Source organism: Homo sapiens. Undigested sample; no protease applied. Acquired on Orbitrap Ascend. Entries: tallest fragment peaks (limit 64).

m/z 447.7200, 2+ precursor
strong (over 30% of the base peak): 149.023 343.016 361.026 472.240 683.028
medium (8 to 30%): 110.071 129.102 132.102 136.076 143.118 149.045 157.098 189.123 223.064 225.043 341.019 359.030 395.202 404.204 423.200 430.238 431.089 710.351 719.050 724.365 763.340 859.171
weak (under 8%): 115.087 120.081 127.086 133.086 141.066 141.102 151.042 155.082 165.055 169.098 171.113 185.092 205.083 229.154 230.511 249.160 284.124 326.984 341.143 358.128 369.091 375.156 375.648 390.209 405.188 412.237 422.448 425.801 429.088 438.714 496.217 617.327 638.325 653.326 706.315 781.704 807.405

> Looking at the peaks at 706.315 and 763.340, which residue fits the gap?
Measured gap 57.025 versus residue mass 57.021: a match to glycine (G).

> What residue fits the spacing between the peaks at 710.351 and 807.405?
gap=97.054; residue=proline (P); residue mass=97.053

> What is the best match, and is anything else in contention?
SPTHPGEGL - 0.99

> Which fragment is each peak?
- 132.10: y1+
- 189.12: y2+
- 472.24: y5+
- 710.35: y7+
- 807.41: y8+
- 404.20: y8++
- 185.09: b2+
- 423.20: b4+
- 706.32: b7+
- 763.34: b8+
- 171.11: y2-H2O+
- 395.20: y8-H2O++
- 405.19: b4-H2O+
- 157.10: a2+
- 438.71: parent-H2O++
- 284.12: PGE internal
- 110.07: Imm-H

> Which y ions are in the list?
y1, y2, y5, y7 and y8.

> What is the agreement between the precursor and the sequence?
A theoretical m/z of 447.7194 puts the error at +1.3 ppm.

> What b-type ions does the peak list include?
b2, b4, b7 and b8.

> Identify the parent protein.
Glucosamine 6-phosphate N-acetyltransferase (GNPNAT1, Q96EK6), residues 31 to 39.